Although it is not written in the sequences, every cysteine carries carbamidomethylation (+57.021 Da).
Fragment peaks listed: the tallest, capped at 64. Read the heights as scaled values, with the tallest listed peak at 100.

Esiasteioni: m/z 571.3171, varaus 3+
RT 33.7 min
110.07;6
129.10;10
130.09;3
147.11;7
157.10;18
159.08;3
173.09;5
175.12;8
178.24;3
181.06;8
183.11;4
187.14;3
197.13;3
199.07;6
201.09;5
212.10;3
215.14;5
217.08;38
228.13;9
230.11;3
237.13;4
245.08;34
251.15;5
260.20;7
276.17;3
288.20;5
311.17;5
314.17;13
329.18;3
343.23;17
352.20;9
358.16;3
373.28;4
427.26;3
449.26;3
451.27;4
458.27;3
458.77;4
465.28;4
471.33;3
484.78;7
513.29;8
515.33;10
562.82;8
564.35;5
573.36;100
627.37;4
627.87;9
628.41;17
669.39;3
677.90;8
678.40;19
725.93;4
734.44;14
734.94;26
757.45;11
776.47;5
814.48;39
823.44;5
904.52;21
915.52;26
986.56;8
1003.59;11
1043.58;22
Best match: DELTLHVGAGTFKPVK (0.99)
PTMs: none
Chemical formula: C78H126N20O23
Monoisotopic mass: 1710.9305 Da
Matched intensity: 32%
Cleavages seen: 9 of 15
Ions assigned:
110.07;6 "imm H"
129.10;10 "y1-18"
130.09;3 "y1-17"
147.11;7 "y1"
157.10;18 "n/a"
159.08;3 "n/a"
173.09;5 "n/a"
175.12;8 "n/a"
178.24;3 "n/a"
181.06;8 "n/a"
183.11;4 "n/a"
187.14;3 "n/a"
197.13;3 "n/a"
199.07;6 "n/a"
201.09;5 "n/a"
212.10;3 "int. AGT-18"
215.14;5 "n/a"
217.08;38 "a2"
228.13;9 "n/a"
230.11;3 "int. AGT"
237.13;4 "n/a"
245.08;34 "b2"
251.15;5 "n/a"
260.20;7 "n/a"
276.17;3 "n/a"
288.20;5 "n/a"
311.17;5 "n/a"
314.17;13 "n/a"
329.18;3 "n/a"
343.23;17 "y3"
352.20;9 "int. TLH"
358.16;3 "b3"
373.28;4 "n/a"
427.26;3 "n/a"
449.26;3 "n/a"
451.27;4 "int. TLHV"
458.27;3 "n/a"
458.77;4 "n/a"
465.28;4 "int. LTLH"
471.33;3 "y4"
484.78;7 "n/a"
513.29;8 "n/a"
515.33;10 "n/a"
562.82;8 "n/a"
564.35;5 "n/a"
573.36;100 "n/a"
627.37;4 "y12^2"
627.87;9 "n/a"
628.41;17 "n/a"
669.39;3 "n/a"
677.90;8 "y13^2"
678.40;19 "n/a"
725.93;4 "n/a"
734.44;14 "y14^2"
734.94;26 "n/a"
757.45;11 "n/a"
776.47;5 "y7"
814.48;39 "n/a"
823.44;5 "n/a"
904.52;21 "y9"
915.52;26 "n/a"
986.56;8 "y10-17"
1003.59;11 "y10"
1043.58;22 "n/a"
Further peaks fit a co-eluting peptide: VGATGEINIIR, charge 2, m/z 571.83; its peaks: 157.10: b2 | 175.12: y1 | 228.13: b3 | 288.20: y2 | 329.18: b4 | 515.33: y4 | 628.41: y5 | 757.45: y6 | 814.48: y7 | 915.52: y8 | 1043.58: y10

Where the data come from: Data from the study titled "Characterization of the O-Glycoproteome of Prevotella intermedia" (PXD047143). The sample originates from Prevotella intermedia ATCC 25611 = DSM 20706. Experimental condition: strain: ATCC 25611. The digest was prepared with trypsin. Measured on Orbitrap Fusion Lumos (HCD).